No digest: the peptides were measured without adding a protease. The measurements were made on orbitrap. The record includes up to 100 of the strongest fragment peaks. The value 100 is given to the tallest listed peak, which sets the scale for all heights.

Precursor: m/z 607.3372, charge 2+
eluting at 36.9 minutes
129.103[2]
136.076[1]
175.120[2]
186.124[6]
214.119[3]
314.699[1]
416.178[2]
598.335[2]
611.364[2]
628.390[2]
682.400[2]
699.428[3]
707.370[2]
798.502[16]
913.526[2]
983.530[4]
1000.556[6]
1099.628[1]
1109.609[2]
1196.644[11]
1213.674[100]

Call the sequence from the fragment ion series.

The precursor at m/z 607.3372, charge 2+, has a neutral mass of 1212.660 Da.

With water plus a proton (19.018) as the starting point, the y ladder from the C-terminus reads:
y1 175.120: +156.102 = R
y? 628.390: +453.270 = an unassigned stretch
y? 699.428: +71.038 = A
y? 798.502: +99.074 = V
y? 913.526: +115.024 = D
y? 1000.556: +87.030 = S
y? 1099.628: +99.072 = V
Remainder from the last y ion to MH+: 114.04 = N

b ions, from the N-terminus, starting at a proton (1.007):
b2 214.119: +213.112 = maybe G + R, or N + V; order not shown
b4 416.178: +202.059 = maybe A + M, or C + V, or D + S; order not shown

Sequence with mass gaps: NVSDVA<453.270>R.

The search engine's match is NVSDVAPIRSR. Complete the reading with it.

PIRS weighs 453.270, for the gap of 453.270.
Calculated mass 1212.657 Da; observed 1212.660 Da.

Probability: 99%
Peak identities: 175.12 -> y1, 186.12 -> a2, 214.12 -> b2, 314.70 -> y5(2+), 416.18 -> b4, 598.34 -> p-H2O(2+), 611.36 -> y5-NH3, 628.39 -> y5, 682.40 -> y6-NH3, 699.43 -> y6, 798.50 -> y7, 913.53 -> y8, 983.53 -> y9-NH3, 1000.56 -> y9, 1099.63 -> y10, 1213.67 -> p